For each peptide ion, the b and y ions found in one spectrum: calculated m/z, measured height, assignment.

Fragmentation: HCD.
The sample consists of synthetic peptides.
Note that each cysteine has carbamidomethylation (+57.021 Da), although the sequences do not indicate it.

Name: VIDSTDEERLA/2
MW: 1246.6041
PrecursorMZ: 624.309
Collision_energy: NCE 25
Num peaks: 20
203.139 3 y2
213.160 58 b2
328.187 22 b3
359.240 5 y3
415.219 5 b4
417.204 1 y7 2+
488.283 7 y4
516.266 2 b5
518.233 3 y9 2+
523.243 6 b9 2+
574.775 8 y10 2+
579.786 4 b10 2+
617.325 8 y5
631.293 2 b6
732.352 16 y6
833.400 12 y7
920.432 21 y8
1035.459 100 y9
1045.480 3 b9
1148.543 5 y10

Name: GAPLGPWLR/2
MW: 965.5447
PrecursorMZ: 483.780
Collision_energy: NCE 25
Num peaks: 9
129.066 2 b2
226.119 4 b3
339.203 1 b4
396.224 2 b5
419.750 100 y7 2+
571.335 8 y4
628.357 28 y5
741.441 7 y6
838.493 6 y7

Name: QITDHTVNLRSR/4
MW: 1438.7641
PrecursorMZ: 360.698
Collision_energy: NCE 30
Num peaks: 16
175.119 21 y1
262.151 9 y2
266.172 2 y4 2+
323.193 8 y5 2+
328.190 44 y8 3+
366.532 15 y9 3+
372.727 31 y6 2+
400.214 23 y10 3+
423.251 100 y7 2+
437.909 1 y11 3+
491.781 42 y8 2+
549.294 15 y9 2+
599.818 7 y10 2+
645.379 3 y5
744.448 2 y6
845.495 1 y7

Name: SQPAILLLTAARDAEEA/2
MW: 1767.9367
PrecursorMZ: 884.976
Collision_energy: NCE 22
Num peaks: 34
216.098 47 b2
219.098 20 y2
313.151 2 b3
348.140 17 y3
384.188 17 b4
419.177 4 y4
497.272 33 b5
534.204 12 y5
610.356 29 b6
618.377 2 b12 2+
675.891 6 b13 2+
690.305 28 y6
711.409 14 b14 2+
723.440 33 b7
761.342 48 y7
775.930 44 b15 2+
777.430 100 y15 2+
832.380 46 y8
836.524 31 b8
840.452 64 b16 2+
933.427 65 y9
937.572 19 b9
1008.609 6 b10
1046.511 48 y10
1079.646 9 b11
1159.595 32 y11
1235.747 16 b12
1272.679 34 y12
1350.774 4 b13
1385.763 8 y13
1421.811 15 b14
1456.801 2 y14
1550.854 18 b15
1553.853 26 y15

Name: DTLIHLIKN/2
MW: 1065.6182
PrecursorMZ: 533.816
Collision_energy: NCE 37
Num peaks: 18
133.061 100 y1
217.082 76 b2
261.156 85 y2
312.695 30 y5 2+
330.166 39 b3
369.237 10 y6 2+
374.240 31 y3
425.779 8 y7 2+
443.250 15 b4
467.790 4 b8 2+
476.303 4 y8 2+
487.324 20 y4
580.309 83 b5
624.383 50 y5
693.393 61 b6
737.467 18 y6
806.477 11 b7
850.551 8 y7